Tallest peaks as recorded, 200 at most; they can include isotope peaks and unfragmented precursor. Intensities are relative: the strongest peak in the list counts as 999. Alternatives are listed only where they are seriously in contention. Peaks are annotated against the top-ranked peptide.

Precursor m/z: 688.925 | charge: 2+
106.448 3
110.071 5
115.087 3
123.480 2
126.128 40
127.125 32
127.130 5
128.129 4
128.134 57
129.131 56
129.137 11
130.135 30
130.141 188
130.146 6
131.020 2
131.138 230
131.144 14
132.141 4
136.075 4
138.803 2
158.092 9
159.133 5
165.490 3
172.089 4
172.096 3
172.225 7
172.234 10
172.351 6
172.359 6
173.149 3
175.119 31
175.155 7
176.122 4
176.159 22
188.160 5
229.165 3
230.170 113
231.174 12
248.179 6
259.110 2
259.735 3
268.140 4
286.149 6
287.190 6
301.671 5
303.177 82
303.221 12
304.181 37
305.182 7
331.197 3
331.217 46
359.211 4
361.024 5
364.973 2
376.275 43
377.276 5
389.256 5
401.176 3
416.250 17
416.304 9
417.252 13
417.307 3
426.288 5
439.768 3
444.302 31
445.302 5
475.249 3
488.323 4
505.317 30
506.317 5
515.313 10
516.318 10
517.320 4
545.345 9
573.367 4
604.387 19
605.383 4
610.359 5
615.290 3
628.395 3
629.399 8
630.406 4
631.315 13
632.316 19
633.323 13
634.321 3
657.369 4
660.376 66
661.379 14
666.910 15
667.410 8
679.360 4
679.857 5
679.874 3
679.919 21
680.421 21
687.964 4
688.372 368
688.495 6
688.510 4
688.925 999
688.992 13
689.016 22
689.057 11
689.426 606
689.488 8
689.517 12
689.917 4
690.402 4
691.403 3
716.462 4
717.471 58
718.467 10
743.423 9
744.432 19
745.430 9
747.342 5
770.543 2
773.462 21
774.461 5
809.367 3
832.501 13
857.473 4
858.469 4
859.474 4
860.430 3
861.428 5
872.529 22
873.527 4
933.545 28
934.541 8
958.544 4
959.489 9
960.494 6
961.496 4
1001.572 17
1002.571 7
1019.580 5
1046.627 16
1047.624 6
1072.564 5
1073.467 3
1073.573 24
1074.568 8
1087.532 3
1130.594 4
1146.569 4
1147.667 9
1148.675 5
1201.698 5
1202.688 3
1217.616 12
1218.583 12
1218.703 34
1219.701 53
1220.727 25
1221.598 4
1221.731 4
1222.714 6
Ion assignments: 376.275 y1+; 505.317 y2+; 604.387 y3+; 717.471 y4+; 832.501 y5+; 933.545 y6+; 1046.627 y7+; 331.217 b1+; 444.302 b2+; 545.345 b3+; 660.376 b4+; 773.462 b5+; 872.529 b6+; 1001.572 b7+; 426.288 b2-H2O+; 303.221 a1+; 416.304 a2+; 679.919 precursor-H2O++; 688.925 precursor++; 230.170 intact tag; 126.128 reporter; 127.125 reporter; 127.130 reporter; 128.129 reporter; 128.134 reporter; 129.131 reporter; 129.137 reporter; 130.135 reporter; 130.141 reporter; 130.146 reporter; 131.138 reporter; 131.144 reporter; 132.141 reporter iso1; 231.174 intact tag iso1; 377.276 y1+ iso1; 417.307 a2+ iso1; 445.302 b2+ iso1; 506.317 y2+ iso1; 661.379 b4+ iso1; 680.421 precursor-H2O++ iso1; 774.461 b5+ iso1; 873.527 b6+ iso1; 934.541 y6+ iso1; 1002.571 b7+ iso1; 1047.624 y7+ iso1
Candidate: (+229.16)-TITDLVEK(+229.16) (very strong, 99%)
Modified residues: a TMT 6/10/11-plex tag on the N-terminus and a TMT 6/10/11-plex tag on K8; Chemical formula: C56[13C]8H111N11[15N]2O19; Calculated mass: 1375.8328 Da; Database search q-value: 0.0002
Further peaks fit a co-eluting peptide: (+229.16)-WVLDNVDGAR/2 at m/z 687.37, with 175.119 y1+; 303.177 y3+; 631.315 y6+; 743.423 b4+; 857.473 b5+

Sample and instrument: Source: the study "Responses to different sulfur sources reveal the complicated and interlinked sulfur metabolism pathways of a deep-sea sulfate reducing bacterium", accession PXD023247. The sample under study is from Oceanidesulfovibrio marinus. Sample conditions: run type: fraction series; strain: CS1; material: cells. The peptides result from digestion with trypsin. Recorded with HCD fragmentation (instrument: Q Exactive Plus).